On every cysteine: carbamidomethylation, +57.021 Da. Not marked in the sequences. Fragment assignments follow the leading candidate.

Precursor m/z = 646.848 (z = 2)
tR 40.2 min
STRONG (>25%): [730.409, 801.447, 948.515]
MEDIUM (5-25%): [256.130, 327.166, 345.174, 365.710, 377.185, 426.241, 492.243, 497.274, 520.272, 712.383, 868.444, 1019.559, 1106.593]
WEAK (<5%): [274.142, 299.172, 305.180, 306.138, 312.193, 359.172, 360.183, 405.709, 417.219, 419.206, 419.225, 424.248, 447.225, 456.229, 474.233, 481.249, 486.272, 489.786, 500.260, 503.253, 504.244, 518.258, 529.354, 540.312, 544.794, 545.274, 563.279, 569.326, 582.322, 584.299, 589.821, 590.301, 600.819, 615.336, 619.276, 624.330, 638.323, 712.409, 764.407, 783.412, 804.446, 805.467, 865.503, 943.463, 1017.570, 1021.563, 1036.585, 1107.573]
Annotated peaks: y(3) 305.180, y(4) 419.225, y(5) 520.272, y(7) 730.409, y(7)^2+ 365.710, y(8) 801.447, y(9) 948.515, y(10) 1019.559, y(11) 1106.593, b(3) 274.142, b(4) 345.174, b(5) 492.243, b(6) 563.279, y(5)-NH3 503.253, y(6)-H2O 615.336, y(7)-H2O 712.409, y(11)-H2O^2+ 544.794, b(3)-H2O 256.130, b(4)-H2O 327.166, b(5)-H2O 474.233, b(6)-H2O 545.274, precursor-NH3^2+ 638.323, internal-PIT 312.193, internal-SAFA 377.185, internal-PITNA 497.274, internal-PITNAS 584.299
Peptide call: SVSAFAPITNASK
Confidence in the match: 99%
Alternatives: none
Modified residues: none; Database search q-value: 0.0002; Measured neutral mass: 1291.681 Da; Order not shown by the fragments: S1-V2, P7-I8, A11-K13

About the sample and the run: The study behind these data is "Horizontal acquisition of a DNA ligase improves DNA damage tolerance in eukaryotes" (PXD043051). The sample under study is from Adineta vaga. Recorded for this sample: material: whole animal soluble protein extract. The protease here was trypsin. Analysis was carried out on timsTOF Pro.